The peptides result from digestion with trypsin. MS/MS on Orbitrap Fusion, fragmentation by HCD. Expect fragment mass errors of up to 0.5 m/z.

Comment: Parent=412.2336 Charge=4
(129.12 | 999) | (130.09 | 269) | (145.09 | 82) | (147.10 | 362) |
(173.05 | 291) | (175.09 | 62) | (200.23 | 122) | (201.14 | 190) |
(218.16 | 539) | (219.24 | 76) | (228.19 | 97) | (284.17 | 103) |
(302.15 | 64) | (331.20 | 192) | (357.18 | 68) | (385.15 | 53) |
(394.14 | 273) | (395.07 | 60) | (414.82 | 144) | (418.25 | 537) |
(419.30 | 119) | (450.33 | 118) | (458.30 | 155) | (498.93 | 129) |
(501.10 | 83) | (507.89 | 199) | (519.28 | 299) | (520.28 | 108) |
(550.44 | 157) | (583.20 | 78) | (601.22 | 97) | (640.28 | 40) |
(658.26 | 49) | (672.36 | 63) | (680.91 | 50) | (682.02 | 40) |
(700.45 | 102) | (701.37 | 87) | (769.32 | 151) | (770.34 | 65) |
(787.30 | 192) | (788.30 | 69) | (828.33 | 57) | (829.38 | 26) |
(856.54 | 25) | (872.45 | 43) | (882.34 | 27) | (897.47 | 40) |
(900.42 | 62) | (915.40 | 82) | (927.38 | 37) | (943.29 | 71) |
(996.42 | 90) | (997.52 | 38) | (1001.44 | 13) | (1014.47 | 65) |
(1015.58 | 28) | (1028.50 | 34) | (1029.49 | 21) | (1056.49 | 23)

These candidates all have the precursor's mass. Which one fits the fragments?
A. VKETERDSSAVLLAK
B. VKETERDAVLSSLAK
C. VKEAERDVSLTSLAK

Final answer: C, VKEAERDVSLTSLAK. Matches among the b and y ions: 11 for A, 12 for B and 14 for C.

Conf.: near certain, 99%
Labelled peaks:
129.12	y(1)-H2O
147.10	y(1)
201.14	y(2)-NH3
218.16	y(2)
228.19	b(2)
331.20	y(3)
357.18	b(3)
414.82	b(7)++
418.25	y(4)
419.30	y(4) isotope
458.30	y(9)-H2O++
498.93	b(9)-H2O++
507.89	b(9)++
519.28	y(5)
520.28	y(5) isotope
658.26	b(12)++
828.33	b(7)
829.38	b(7) isotope
927.38	b(8)
1014.47	b(9)
1015.58	b(9) isotope